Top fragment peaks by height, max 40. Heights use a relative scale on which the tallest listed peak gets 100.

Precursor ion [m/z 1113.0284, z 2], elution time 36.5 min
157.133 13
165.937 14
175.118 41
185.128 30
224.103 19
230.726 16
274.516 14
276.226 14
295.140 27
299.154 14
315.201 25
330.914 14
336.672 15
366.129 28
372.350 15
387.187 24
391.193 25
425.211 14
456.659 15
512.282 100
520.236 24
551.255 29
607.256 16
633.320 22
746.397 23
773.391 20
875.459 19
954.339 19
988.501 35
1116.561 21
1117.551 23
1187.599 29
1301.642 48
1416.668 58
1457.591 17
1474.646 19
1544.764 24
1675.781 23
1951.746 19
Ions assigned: y1 +R (175.118); y3 +SE (391.193); y4 +E (520.236); y5 +L (633.320); y6 +L (746.397); y8 +NQ (988.501); y9 +Q (1116.561); y10 +A (1187.599); y11 +N (1301.642); y12 +D (1416.668); y13 +K (1544.764); b2 +AI (185.128); b4 +SD (387.187); a2 (157.133); internal SDY (366.129)
Peptide call: AISDYMKDNAQNQLLESER (prob. 99%)
Mods: none; Formula: C92H149N27O35S; Precursor mass error: -0.3 ppm; Explained intensity: 46%; Backbone bonds with an ion: 13 of 18; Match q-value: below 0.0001; Source protein: GldN (gldN, A5FIT1); Protein's organism: Flavobacterium johnsoniae

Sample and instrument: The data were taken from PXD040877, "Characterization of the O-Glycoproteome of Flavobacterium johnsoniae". The biological material was derived from Flavobacterium johnsoniae UW101. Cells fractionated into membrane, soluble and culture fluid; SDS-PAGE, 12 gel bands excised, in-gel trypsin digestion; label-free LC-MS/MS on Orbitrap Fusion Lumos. Experimental condition: strain: UW101; extract: SDS-PAGE gel bands, trypsin digest. Protease for the digest: trypsin. Data acquired on Orbitrap Fusion Lumos.